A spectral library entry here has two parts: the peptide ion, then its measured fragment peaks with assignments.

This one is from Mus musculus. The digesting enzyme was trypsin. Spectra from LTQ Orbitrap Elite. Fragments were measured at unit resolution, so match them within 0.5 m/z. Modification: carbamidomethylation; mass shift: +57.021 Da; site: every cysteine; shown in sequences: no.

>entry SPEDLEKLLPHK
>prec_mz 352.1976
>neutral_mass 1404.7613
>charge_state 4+
710.37(2) | 596.44(2) | 586.96(3) | 546.84(2) | 469.71(1) | 456.73(4) "b8^2" | 447.78(1) | 443.01(2)
440.44(95) "y11^3" | 439.64(11) | 434.59(16) "y11-H2O^3 or y11-NH3^3" | 433.99(6) | 431.15(1) | 429.00(6) "b4" | 426.91(3) | 420.98(2)
413.13(3) | 411.34(2) | 408.17(8) | 406.79(2) | 402.05(36) "y10-H2O^3" | 401.06(1) | 399.80(1) | 397.99(2)
382.17(3) "y3 13C" | 381.23(10) "y3" | 368.32(2) | 363.13(2) "y3-H2O" | 343.35(4) | 342.25(4) | 340.17(1) | 338.06(3)
336.49(3) | 335.19(3) | 334.06(5) | 333.21(2) | 331.51(3) | 330.55(100) | 329.68(3) | 326.74(22) "y8^3"
325.69(4) | 324.12(3) | 323.10(2) | 315.22(2) | 310.97(2) | 306.12(2) | 304.21(2) | 285.24(2)
284.17(2) "y2" | 280.07(1) | 266.12(1) | 245.99(1) | 244.92(1) | 240.13(2) | 239.03(1) | 238.13(1)
235.08(2) | 227.08(1) | 191.11(2) | 185.02(3) "b2" | 157.01(5) "a2" | 147.12(2) | 130.10(1) | 129.03(2)
$$$$
Conf.: 99%

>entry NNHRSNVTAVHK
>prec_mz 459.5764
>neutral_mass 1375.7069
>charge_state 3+
1093.71(4) "b10" | 625.52(8) | 624.77(13) | 617.21(11) | 616.02(22) "b11^2" | 607.76(5) | 602.18(11) | 575.19(22) "y10^2"
570.44(3) | 566.40(11) | 558.72(3) | 555.85(4) | 547.40(7) "b10^2" | 537.48(6) | 530.77(8) | 529.69(4)
506.35(10) "y9^2" | 498.40(3) | 489.14(5) | 451.36(13) | 450.30(10) | 449.70(6) | 449.04(7) | 448.00(100)
445.56(9) | 444.11(12) | 443.07(15) | 442.02(53) | 440.83(12) | 440.08(10) | 439.19(30) | 438.37(29)
436.89(5) | 436.09(5) | 434.31(6) | 431.93(16) | 430.85(9) | 429.73(18) | 428.84(5) | 425.18(8)
422.19(7) | 421.57(7) | 420.91(4) | 419.11(31) | 418.40(7) | 417.69(6) | 416.79(11) | 415.72(9)
412.06(17) | 411.15(17) "b11^3" | 404.68(4) | 400.89(4) | 399.81(3) | 397.84(12) | 397.01(4) | 389.07(4)
386.04(4) | 377.73(7) | 366.01(6) | 364.94(8) | 362.10(4) "b6^2" | 346.08(4) | 344.96(12) | 211.90(4)
$$$$
Conf.: 99%

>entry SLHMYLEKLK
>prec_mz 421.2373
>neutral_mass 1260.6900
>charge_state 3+
793.58(3) "y6" | 632.30(6) "b5" | 630.46(4) "y5" | 588.23(4) | 567.37(7) | 558.42(7) | 556.76(3) | 555.52(5)
539.08(44) | 538.35(81) | 531.44(100) "y8^2" | 522.56(13) | 518.12(5) | 517.37(13) "y4" | 516.31(4) | 509.01(3)
501.42(6) | 500.19(10) | 483.30(5) | 481.93(19) | 477.32(4) | 476.29(16) | 473.75(3) | 471.80(25)
469.26(3) "b4" | 467.89(5) | 463.58(3) | 462.82(12) "y7^2" | 444.16(6) | 414.42(5) | 413.43(3) | 412.48(3)
411.72(9) | 410.53(5) | 409.37(11) | 405.51(3) | 403.60(16) | 402.94(3) | 402.12(4) | 399.22(3)
393.21(3) | 392.20(7) | 391.08(3) | 389.38(3) | 388.28(6) | 382.35(23) | 381.39(6) | 380.70(15)
377.74(4) | 364.32(5) | 359.92(3) | 359.18(13) | 354.80(28) "y8^3" | 348.81(3) | 338.05(5) "b3" | 320.43(4)
302.62(9) | 269.20(3) | 260.24(3) "y2" | 245.13(3) | 201.25(6) "b2" | 185.04(10) | 173.02(18) "a2" | 157.04(10)
$$$$
Conf.: 99%